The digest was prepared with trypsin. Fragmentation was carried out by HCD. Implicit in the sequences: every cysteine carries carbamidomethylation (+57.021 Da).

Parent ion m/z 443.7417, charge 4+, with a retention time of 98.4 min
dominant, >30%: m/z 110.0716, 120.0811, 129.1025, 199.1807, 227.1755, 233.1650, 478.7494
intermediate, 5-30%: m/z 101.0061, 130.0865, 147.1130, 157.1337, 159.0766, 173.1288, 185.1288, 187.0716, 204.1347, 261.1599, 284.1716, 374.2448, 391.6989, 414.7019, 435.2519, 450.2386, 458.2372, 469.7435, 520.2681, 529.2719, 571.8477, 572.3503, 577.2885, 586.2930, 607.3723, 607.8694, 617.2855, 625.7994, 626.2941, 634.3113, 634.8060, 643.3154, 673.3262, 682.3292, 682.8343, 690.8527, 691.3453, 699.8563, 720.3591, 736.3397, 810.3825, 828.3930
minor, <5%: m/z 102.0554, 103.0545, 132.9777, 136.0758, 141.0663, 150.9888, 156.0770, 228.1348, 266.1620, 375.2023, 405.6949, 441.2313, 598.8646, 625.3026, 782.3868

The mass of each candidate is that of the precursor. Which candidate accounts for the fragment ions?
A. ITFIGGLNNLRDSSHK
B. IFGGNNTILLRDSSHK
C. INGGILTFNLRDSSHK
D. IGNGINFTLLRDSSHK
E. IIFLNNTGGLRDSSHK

Chosen: E (IIFLNNTGGLRDSSHK). The b and y ions that match come to 4 for A, 5 for B, 5 for C, 3 for D and 11 for E.

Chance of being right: 0.99
Fragment ions: 147.1130 = y(1) | 284.1716 = y(2) | 458.2372 = y(4) | 450.2386 = y(8) 2+ | 478.7494 = y(9) 2+ | 529.2719 = y(10) 2+ | 586.2930 = y(11) 2+ | 643.3154 = y(12) 2+ | 699.8563 = y(13) 2+ | 227.1755 = b(2) | 374.2448 = b(3) | 129.1025 = y(1)-H2O | 130.0865 = y(1)-NH3 | 266.1620 = y(2)-H2O | 441.2313 = y(8)-H2O 2+ | 469.7435 = y(9)-H2O 2+ | 520.2681 = y(10)-H2O 2+ | 577.2885 = y(11)-H2O 2+ | 634.3113 = y(12)-H2O 2+ | 634.8060 = y(12)-NH3 2+ | 690.8527 = y(13)-H2O 2+ | 691.3453 = y(13)-NH3 2+ | 199.1807 = a(2) | 141.0663 = int(TG-H2O) | 159.0766 = int(TG) | 228.1348 = int(LN) | 233.1650 = int(IF-CO) | 261.1599 = int(IF) | 375.2023 = int(FLN) | 110.0716 = imm H | 120.0811 = imm F